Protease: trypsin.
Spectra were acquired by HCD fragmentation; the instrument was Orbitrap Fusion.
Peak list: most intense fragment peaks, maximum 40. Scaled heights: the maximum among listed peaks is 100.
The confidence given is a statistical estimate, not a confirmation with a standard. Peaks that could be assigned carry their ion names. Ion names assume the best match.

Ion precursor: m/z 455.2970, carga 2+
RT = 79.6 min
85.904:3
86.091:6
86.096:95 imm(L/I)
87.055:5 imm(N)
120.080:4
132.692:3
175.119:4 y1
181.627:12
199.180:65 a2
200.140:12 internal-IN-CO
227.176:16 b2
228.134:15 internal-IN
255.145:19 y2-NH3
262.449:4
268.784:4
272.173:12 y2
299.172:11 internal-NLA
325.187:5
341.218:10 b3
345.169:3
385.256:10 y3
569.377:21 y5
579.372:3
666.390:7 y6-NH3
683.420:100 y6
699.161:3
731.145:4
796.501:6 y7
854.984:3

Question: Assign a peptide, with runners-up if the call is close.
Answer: LINLALPR [confident]

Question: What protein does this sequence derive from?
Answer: Large ribosomal subunit protein uL5c (RPL5, O04603), residues 158 to 165.

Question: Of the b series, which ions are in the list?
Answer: b2 and b3.

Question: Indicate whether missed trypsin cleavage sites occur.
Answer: It has none.